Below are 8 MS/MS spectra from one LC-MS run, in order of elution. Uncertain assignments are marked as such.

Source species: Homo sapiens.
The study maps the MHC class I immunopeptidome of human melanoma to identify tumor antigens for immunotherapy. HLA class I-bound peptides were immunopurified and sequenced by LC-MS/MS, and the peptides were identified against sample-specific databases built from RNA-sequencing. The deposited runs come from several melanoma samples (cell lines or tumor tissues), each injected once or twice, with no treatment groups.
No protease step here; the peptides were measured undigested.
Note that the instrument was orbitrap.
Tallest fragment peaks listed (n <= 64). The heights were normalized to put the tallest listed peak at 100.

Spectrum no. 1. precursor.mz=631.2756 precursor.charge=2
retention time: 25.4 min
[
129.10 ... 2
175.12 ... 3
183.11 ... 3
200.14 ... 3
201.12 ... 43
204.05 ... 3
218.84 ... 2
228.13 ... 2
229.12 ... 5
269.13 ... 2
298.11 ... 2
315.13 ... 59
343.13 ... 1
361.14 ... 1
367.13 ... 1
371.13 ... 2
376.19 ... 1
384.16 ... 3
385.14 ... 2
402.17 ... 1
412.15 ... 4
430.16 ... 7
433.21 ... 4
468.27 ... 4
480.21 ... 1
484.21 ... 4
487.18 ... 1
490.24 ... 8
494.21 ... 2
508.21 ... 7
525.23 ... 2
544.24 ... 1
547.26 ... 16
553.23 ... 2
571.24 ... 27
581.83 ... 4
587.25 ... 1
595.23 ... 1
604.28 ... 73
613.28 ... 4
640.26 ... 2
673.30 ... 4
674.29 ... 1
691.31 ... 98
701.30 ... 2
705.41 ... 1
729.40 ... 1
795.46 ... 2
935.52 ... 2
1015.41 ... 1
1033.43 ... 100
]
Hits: no reliable match

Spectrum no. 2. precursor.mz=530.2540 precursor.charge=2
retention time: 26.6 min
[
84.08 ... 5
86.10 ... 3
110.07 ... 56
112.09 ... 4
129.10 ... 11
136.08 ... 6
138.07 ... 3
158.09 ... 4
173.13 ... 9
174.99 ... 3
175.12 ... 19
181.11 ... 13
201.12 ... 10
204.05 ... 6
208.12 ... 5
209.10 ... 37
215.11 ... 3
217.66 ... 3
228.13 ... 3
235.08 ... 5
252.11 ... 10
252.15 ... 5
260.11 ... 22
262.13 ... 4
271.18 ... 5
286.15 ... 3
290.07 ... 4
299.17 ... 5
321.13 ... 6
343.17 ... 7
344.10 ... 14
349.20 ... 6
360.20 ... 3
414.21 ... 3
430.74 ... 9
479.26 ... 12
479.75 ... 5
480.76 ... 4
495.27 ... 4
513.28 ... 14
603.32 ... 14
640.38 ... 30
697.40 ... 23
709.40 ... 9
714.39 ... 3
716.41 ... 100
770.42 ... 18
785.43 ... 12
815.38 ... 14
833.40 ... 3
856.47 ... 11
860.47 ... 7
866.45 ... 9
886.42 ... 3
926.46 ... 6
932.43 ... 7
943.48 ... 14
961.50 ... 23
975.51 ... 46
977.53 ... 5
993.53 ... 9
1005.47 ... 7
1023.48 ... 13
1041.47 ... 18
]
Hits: not identified

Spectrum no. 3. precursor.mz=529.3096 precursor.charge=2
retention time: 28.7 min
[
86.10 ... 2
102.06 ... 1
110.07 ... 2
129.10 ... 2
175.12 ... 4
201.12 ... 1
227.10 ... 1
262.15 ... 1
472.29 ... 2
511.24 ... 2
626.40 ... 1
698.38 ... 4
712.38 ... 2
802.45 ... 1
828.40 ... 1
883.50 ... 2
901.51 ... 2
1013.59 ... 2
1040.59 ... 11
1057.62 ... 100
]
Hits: unknown

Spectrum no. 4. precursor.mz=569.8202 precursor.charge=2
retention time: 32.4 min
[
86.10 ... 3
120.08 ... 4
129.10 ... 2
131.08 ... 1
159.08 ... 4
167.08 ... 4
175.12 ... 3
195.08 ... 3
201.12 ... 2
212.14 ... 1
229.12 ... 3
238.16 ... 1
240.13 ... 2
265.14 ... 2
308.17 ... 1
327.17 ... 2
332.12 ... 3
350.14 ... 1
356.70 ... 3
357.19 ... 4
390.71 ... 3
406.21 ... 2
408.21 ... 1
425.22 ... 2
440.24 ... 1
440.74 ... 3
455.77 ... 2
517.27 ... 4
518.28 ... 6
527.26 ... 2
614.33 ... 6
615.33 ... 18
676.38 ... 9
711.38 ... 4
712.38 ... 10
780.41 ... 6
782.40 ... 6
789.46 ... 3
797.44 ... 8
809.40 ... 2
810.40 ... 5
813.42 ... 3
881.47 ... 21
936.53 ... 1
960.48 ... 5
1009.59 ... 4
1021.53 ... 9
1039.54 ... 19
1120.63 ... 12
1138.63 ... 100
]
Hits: none found

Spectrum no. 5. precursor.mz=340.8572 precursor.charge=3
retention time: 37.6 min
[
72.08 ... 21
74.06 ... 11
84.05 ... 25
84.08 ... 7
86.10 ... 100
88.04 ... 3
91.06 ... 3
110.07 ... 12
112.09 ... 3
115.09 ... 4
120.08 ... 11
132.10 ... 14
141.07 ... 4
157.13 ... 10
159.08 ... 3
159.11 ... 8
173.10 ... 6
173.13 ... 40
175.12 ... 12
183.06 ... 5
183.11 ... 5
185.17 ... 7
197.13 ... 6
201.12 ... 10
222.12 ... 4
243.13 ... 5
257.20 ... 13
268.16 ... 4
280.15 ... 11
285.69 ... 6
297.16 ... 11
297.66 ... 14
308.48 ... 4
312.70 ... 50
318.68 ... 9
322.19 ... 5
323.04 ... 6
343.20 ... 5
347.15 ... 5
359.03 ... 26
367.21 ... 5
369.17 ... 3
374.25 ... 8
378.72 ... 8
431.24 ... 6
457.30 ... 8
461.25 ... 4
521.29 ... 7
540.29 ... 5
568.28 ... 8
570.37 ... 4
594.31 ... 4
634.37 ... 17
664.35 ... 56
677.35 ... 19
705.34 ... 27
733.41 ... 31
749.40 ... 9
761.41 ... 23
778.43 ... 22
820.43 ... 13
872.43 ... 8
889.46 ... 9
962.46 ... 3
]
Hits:
1. ALHDRAPQL (50%)
Fragment annotation:
[
72.08 ... 21 = none
74.06 ... 11 = none
84.05 ... 25 = Imm-Q-17
84.08 ... 7 = none
86.10 ... 100 = Imm-L/I
88.04 ... 3 = Imm-D
91.06 ... 3 = none
110.07 ... 12 = Imm-H
112.09 ... 3 = Imm-R-17
115.09 ... 4 = none
120.08 ... 11 = none
132.10 ... 14 = y1
141.07 ... 4 = none
157.13 ... 10 = a2
159.08 ... 3 = none
159.11 ... 8 = none
173.10 ... 6 = none
173.13 ... 40 = none
175.12 ... 12 = none
183.06 ... 5 = none
183.11 ... 5 = none
185.17 ... 7 = none
197.13 ... 6 = none
201.12 ... 10 = none
222.12 ... 4 = none
243.13 ... 5 = y2-17
257.20 ... 13 = none
268.16 ... 4 = none
280.15 ... 11 = none
285.69 ... 6 = none
297.16 ... 11 = b5^2
297.66 ... 14 = none
308.48 ... 4 = none
312.70 ... 50 = none
318.68 ... 9 = none
322.19 ... 5 = b3
323.04 ... 6 = none
343.20 ... 5 = none
347.15 ... 5 = none
359.03 ... 26 = none
367.21 ... 5 = none
369.17 ... 3 = none
374.25 ... 8 = none
378.72 ... 8 = none
431.24 ... 6 = none
457.30 ... 8 = none
461.25 ... 4 = none
521.29 ... 7 = none
540.29 ... 5 = none
568.28 ... 8 = none
570.37 ... 4 = none
594.31 ... 4 = none
634.37 ... 17 = none
664.35 ... 56 = b6
677.35 ... 19 = none
705.34 ... 27 = none
733.41 ... 31 = a7
749.40 ... 9 = none
761.41 ... 23 = b7
778.43 ... 22 = none
820.43 ... 13 = none
872.43 ... 8 = b8-17
889.46 ... 9 = b8
962.46 ... 3 = none
]

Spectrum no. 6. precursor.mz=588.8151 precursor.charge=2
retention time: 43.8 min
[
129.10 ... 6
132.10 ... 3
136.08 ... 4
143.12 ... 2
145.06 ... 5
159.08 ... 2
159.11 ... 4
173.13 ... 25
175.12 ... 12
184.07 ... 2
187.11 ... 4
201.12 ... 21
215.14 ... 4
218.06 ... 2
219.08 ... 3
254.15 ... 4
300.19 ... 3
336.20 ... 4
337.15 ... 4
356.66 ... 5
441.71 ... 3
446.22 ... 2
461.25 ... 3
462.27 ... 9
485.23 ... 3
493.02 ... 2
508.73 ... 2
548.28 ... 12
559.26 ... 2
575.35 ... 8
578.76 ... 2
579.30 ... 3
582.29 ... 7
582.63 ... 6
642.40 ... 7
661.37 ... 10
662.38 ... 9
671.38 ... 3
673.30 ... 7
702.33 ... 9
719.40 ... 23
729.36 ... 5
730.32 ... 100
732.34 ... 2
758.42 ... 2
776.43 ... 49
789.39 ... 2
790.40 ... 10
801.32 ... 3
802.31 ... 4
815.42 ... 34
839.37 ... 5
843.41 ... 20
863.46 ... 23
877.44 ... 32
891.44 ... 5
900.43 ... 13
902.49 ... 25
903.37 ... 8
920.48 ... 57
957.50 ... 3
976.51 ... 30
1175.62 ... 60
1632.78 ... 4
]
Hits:
1. TVVSEISTGQR (95%)
Fragment annotation:
[
129.10 ... 6 = none
132.10 ... 3 = none
136.08 ... 4 = none
143.12 ... 2 = none
145.06 ... 5 = none
159.08 ... 2 = none
159.11 ... 4 = none
173.13 ... 25 = a2
175.12 ... 12 = y1
184.07 ... 2 = none
187.11 ... 4 = none
201.12 ... 21 = b2
215.14 ... 4 = none
218.06 ... 2 = none
219.08 ... 3 = none
254.15 ... 4 = none
300.19 ... 3 = b3
336.20 ... 4 = none
337.15 ... 4 = none
356.66 ... 5 = none
441.71 ... 3 = none
446.22 ... 2 = none
461.25 ... 3 = y4
462.27 ... 9 = none
485.23 ... 3 = none
493.02 ... 2 = none
508.73 ... 2 = none
548.28 ... 12 = y5
559.26 ... 2 = none
575.35 ... 8 = none
578.76 ... 2 = none
579.30 ... 3 = none
582.29 ... 7 = none
582.63 ... 6 = none
642.40 ... 7 = none
661.37 ... 10 = y6
662.38 ... 9 = none
671.38 ... 3 = none
673.30 ... 7 = none
702.33 ... 9 = none
719.40 ... 23 = none
729.36 ... 5 = none
730.32 ... 100 = none
732.34 ... 2 = none
758.42 ... 2 = none
776.43 ... 49 = none
789.39 ... 2 = none
790.40 ... 10 = y7
801.32 ... 3 = none
802.31 ... 4 = none
815.42 ... 34 = none
839.37 ... 5 = none
843.41 ... 20 = none
863.46 ... 23 = none
877.44 ... 32 = y8
891.44 ... 5 = none
900.43 ... 13 = none
902.49 ... 25 = none
903.37 ... 8 = none
920.48 ... 57 = none
957.50 ... 3 = none
976.51 ... 30 = y9
1175.62 ... 60 = none
1632.78 ... 4 = none
]

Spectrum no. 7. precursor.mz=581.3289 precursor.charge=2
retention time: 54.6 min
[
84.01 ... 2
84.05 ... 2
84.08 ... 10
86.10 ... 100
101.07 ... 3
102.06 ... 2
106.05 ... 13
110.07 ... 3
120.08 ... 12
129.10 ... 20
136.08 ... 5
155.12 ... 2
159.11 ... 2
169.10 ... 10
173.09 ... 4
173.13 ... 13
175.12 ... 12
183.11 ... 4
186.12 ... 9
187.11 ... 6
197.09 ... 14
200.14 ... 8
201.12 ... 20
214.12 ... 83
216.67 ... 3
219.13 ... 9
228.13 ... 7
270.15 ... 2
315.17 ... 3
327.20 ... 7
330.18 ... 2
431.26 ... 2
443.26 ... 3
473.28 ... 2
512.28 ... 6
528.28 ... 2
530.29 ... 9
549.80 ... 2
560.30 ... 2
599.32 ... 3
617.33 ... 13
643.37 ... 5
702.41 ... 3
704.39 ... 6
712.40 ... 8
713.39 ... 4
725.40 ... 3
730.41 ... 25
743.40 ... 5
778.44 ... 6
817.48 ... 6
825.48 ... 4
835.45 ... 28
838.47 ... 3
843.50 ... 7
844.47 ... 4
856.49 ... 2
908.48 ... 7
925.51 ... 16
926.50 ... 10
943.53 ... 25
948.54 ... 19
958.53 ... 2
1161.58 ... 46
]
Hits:
1. VNLGGSKSISIS (95%)
Fragment annotation:
[
84.01 ... 2 = none
84.05 ... 2 = none
84.08 ... 10 = Imm-K-17
86.10 ... 100 = Imm-L/I
101.07 ... 3 = none
102.06 ... 2 = none
106.05 ... 13 = y1
110.07 ... 3 = none
120.08 ... 12 = none
129.10 ... 20 = none
136.08 ... 5 = none
155.12 ... 2 = none
159.11 ... 2 = none
169.10 ... 10 = none
173.09 ... 4 = none
173.13 ... 13 = none
175.12 ... 12 = none
183.11 ... 4 = none
186.12 ... 9 = a2
187.11 ... 6 = none
197.09 ... 14 = b2-17
200.14 ... 8 = internal NL-28
201.12 ... 20 = y2-18
214.12 ... 83 = b2
216.67 ... 3 = none
219.13 ... 9 = y2
228.13 ... 7 = internal NL
270.15 ... 2 = none
315.17 ... 3 = internal LGGS
327.20 ... 7 = b3
330.18 ... 2 = internal GGSK
431.26 ... 2 = none
443.26 ... 3 = none
473.28 ... 2 = none
512.28 ... 6 = none
528.28 ... 2 = b6
530.29 ... 9 = none
549.80 ... 2 = none
560.30 ... 2 = none
599.32 ... 3 = none
617.33 ... 13 = none
643.37 ... 5 = none
702.41 ... 3 = none
704.39 ... 6 = y7-17
712.40 ... 8 = none
713.39 ... 4 = none
725.40 ... 3 = b8-18
730.41 ... 25 = none
743.40 ... 5 = b8
778.44 ... 6 = y8
817.48 ... 6 = none
825.48 ... 4 = none
835.45 ... 28 = y9
838.47 ... 3 = b9-18
843.50 ... 7 = none
844.47 ... 4 = none
856.49 ... 2 = b9
908.48 ... 7 = none
925.51 ... 16 = b10-18
926.50 ... 10 = b10-17
943.53 ... 25 = b10
948.54 ... 19 = y10
958.53 ... 2 = none
1161.58 ... 46 = none
]

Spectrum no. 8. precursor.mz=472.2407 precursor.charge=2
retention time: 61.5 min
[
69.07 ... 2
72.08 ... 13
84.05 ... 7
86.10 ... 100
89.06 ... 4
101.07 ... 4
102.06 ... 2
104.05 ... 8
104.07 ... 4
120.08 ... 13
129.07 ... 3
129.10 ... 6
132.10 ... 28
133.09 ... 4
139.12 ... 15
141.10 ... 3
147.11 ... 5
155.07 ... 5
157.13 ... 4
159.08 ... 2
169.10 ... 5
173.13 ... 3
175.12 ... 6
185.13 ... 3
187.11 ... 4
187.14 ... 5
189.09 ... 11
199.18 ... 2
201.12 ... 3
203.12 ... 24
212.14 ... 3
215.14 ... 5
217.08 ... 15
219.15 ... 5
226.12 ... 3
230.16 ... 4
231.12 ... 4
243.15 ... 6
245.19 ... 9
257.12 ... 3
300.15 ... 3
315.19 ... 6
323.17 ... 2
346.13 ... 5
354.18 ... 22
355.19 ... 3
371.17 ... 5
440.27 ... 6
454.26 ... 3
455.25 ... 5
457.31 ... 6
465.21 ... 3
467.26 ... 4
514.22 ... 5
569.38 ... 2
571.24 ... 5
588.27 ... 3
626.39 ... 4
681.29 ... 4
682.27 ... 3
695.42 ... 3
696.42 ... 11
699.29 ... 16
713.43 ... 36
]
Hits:
1. SEEPAGQIL (80%)
Fragment annotation:
[
69.07 ... 2 = none
72.08 ... 13 = none
84.05 ... 7 = Imm-E-18
86.10 ... 100 = Imm-L/I
89.06 ... 4 = none
101.07 ... 4 = Imm-Q
102.06 ... 2 = Imm-E
104.05 ... 8 = none
104.07 ... 4 = none
120.08 ... 13 = none
129.07 ... 3 = none
129.10 ... 6 = none
132.10 ... 28 = y1
133.09 ... 4 = none
139.12 ... 15 = none
141.10 ... 3 = none
147.11 ... 5 = none
155.07 ... 5 = none
157.13 ... 4 = none
159.08 ... 2 = none
169.10 ... 5 = none
173.13 ... 3 = none
175.12 ... 6 = none
185.13 ... 3 = none
187.11 ... 4 = none
187.14 ... 5 = none
189.09 ... 11 = a2
199.18 ... 2 = none
201.12 ... 3 = none
203.12 ... 24 = none
212.14 ... 3 = none
215.14 ... 5 = none
217.08 ... 15 = b2
219.15 ... 5 = none
226.12 ... 3 = internal PAG
230.16 ... 4 = none
231.12 ... 4 = none
243.15 ... 6 = none
245.19 ... 9 = y2
257.12 ... 3 = internal AGQ
300.15 ... 3 = none
315.19 ... 6 = none
323.17 ... 2 = none
346.13 ... 5 = b3
354.18 ... 22 = internal PAGQ
355.19 ... 3 = none
371.17 ... 5 = none
440.27 ... 6 = none
454.26 ... 3 = none
455.25 ... 5 = none
457.31 ... 6 = none
465.21 ... 3 = none
467.26 ... 4 = internal PAGQI
514.22 ... 5 = b5
569.38 ... 2 = none
571.24 ... 5 = b6
588.27 ... 3 = none
626.39 ... 4 = none
681.29 ... 4 = b7-18
682.27 ... 3 = b7-17
695.42 ... 3 = none
696.42 ... 11 = none
699.29 ... 16 = b7
713.43 ... 36 = none
]